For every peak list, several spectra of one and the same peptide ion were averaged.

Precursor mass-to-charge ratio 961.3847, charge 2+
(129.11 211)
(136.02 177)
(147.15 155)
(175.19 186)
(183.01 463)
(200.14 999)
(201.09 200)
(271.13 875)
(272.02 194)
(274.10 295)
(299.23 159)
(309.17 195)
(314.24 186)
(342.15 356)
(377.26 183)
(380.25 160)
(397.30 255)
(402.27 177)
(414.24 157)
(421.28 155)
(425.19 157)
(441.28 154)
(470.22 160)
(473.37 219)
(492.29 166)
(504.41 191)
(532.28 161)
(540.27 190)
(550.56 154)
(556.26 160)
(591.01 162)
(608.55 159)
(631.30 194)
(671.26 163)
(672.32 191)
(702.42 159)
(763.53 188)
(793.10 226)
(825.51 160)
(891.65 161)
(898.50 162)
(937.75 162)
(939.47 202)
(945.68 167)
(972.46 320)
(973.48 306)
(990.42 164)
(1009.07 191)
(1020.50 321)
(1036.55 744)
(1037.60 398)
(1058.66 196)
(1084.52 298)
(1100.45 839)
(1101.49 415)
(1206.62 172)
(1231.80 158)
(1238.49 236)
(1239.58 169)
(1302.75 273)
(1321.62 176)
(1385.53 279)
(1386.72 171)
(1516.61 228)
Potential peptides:
  AQAAMFSDPNM[+15.9949]AMDMM[+15.9949]K - 45%
  AQAAMFSDPNM[+15.9949]AMDM[+15.9949]MK - 45%
These differ only in where the modification sits.
Marked peaks (best match):
m/z 147.15: y1
m/z 425.19: y3
m/z 540.27: y4
m/z 671.26: y5
m/z 1100.45: y9
m/z 608.55: y10²⁺
m/z 200.14: b2
m/z 271.13: b3
m/z 342.15: b4
m/z 473.37: b5
m/z 129.11: y1-H2O
m/z 183.01: b2-NH3
m/z 314.24: a4
m/z 1101.49: y9 iso1

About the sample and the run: The sample comes from Zea mays. Fragmentation: HCD. Fragment masses are of low resolution, good to about 0.5 m/z.